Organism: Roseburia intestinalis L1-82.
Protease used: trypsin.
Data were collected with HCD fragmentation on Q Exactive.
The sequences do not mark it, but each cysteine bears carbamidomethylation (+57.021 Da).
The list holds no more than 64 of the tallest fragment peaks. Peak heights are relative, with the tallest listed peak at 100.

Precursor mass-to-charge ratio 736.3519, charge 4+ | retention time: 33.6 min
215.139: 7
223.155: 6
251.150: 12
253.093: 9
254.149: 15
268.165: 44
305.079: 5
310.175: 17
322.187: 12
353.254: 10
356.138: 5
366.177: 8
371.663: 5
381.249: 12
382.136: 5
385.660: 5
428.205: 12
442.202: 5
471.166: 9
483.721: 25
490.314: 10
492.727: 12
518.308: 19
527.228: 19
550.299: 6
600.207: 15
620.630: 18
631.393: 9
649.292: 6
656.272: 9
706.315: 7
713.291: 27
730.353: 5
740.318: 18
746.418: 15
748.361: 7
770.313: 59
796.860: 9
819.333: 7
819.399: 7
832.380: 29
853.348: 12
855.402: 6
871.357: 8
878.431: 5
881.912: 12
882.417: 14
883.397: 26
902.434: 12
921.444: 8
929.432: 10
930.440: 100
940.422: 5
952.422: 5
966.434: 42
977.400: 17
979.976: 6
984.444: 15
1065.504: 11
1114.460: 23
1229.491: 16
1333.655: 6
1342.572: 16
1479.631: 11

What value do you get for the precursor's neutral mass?
It comes to 2941.378 Da, via (m/z − 1.00728) × 4.

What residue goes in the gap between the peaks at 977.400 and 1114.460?
Subtraction gives 137.060, which matches the residue mass of histidine (H) (137.059).

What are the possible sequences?
AM[Oxidation]HDELGITVPVALHLDHGTYEGCYK - 0.99

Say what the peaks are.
{"int. IT": 215.139, "int. LH-CO": 223.155, "int. LH": 251.150, "int. HD": 253.093, "int. PVA": 268.165, "y2": 310.175, "int. ALH": 322.187, "b3": 356.138, "int. HLD": 366.177, "int. PVAL": 381.249, "int. HDE": 382.136, "b7++": 385.660, "b8++": 442.202, "b4": 471.166, "b9-H2O++": 483.721, "b9++": 492.727, "int. PVALH": 518.308, "y4": 527.228, "b5": 600.207, "y16+++": 620.630, "int. PVALHL": 631.393, "b6-CH4SO": 649.292, "y5": 656.272, "b7-CH4SO": 706.315, "b6": 713.291, "y12++": 740.318, "b7": 770.313, "y13++": 796.860, "y6": 819.333, "b8-CH4SO": 819.399, "y14++": 832.380, "a8": 855.402, "y15++": 881.912, "y15++ isotope": 882.417, "b8": 883.397, "y16++": 930.440, "b9-H2O": 966.434, "y8": 977.400, "y17++": 979.976, "b9": 984.444, "b10-H2O": 1065.504, "y9": 1114.460, "y10": 1229.491, "y11": 1342.572, "y12": 1479.631}

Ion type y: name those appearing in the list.
y2, y4, y5, y6, y8, y9, y10, y11, y12, y13, y14, y15, y16 and y17.

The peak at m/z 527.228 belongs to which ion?
Peak at m/z 527.228, assigned y4: the last 4 residues (GCYK), charge 1+.